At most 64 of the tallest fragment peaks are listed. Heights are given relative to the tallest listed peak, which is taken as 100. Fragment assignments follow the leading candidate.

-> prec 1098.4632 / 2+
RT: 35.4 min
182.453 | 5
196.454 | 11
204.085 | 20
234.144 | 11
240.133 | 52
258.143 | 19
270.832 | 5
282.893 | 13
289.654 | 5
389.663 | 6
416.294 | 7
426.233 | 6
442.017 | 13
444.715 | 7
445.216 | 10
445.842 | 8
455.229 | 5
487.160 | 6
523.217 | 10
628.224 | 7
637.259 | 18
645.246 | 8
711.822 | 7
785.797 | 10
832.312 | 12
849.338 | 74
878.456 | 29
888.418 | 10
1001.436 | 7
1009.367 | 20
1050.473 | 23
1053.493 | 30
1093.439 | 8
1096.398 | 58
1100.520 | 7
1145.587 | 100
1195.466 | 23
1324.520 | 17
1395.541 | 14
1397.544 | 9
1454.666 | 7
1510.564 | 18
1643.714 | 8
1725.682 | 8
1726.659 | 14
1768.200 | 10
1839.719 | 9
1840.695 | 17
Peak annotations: {"y(2) +SK": 234.144, "y(4) +C[Carbamidomethyl]E": 523.217, "y(5) +N": 637.259, "y(7) +PD": 849.338, "y(8) +C[Carbamidomethyl]": 1009.367, "y(9) +S": 1096.398, "y(10) +V": 1195.466, "y(11) +E": 1324.520, "y(12) +A": 1395.541, "y(13) +D": 1510.564, "y(16) +NSQ": 1839.719, "b(3) +GTV": 258.143, "b(11)": 1100.520, "y(7)-NH3": 832.312, "b(3)-H2O": 240.133, "int C[Carbamidomethyl]PDN": 487.160}
Rank 1: GTVVNSQDAEVSC[Carbamidomethyl]PDNC[Carbamidomethyl]ESK, probability 99%
Modified residues: carbamidomethylation on C13 and carbamidomethylation on C17
Elemental formula: C85H138N26O38S2
Theoretical neutral mass: 2194.9107 Da
Precursor error: +0.5 ppm
Share of listed intensity explained: 46%
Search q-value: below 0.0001
Protein: RanBP-type and C3HC4-type zinc finger-containing protein 1 (rbck1, A0A671WSP6)
Protein positions: 331-350
Neutral mass: 2194.912 Da

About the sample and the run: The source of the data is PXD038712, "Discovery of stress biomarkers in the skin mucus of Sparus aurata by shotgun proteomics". The biological source of the sample is Sparus aurata. Sample details: material: skin mucus; treatment: hypoxia. Proteins were digested with trypsin. Instrument of acquisition: Q Exactive.